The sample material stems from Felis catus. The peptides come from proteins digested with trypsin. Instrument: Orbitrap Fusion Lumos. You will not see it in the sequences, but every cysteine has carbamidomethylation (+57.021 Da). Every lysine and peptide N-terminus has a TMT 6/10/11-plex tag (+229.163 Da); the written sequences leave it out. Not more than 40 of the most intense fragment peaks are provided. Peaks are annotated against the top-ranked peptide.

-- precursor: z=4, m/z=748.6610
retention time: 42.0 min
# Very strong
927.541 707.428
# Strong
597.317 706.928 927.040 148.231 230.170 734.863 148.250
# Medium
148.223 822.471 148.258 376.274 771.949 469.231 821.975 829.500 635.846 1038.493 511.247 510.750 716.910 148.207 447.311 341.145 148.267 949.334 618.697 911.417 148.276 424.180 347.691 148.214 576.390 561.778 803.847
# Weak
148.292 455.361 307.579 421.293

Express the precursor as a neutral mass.
2990.615 Da, where the mass equals 4 times (m/z − 1.00728).

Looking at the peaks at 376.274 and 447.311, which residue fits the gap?
The spacing comes out at 71.037. That corresponds to alanine (A), residue mass 71.037.

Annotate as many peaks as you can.
376.274 -> y(1) +K, 447.311 -> y(2) +A, 829.500 -> y(6), 706.928 -> y(9)(2+) +PEK, 821.975 -> y(11)(2+) +TE, 927.040 -> y(13)(2+) +PL, 597.317 -> b(3) +HTE, 347.691 -> b(4)(2+) +P, 469.231 -> b(6)(2+) +NE, 1038.493 -> b(7) +T, 510.750 -> b(7)-18(2+), 341.145 -> internal EPN, 230.170 -> cleaved tag, 511.247 -> b(7)-18(2+)+i, 707.428 -> y(9)(2+)+i, 822.471 -> y(11)(2+)+i, 927.541 -> y(13)(2+)+i

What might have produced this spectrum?
1) HTEPNETTPLTEPEKGPVEAK (99%)

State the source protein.
Neural cell adhesion molecule 1 (NCAM1, Q5G7G8), residues 795 to 815.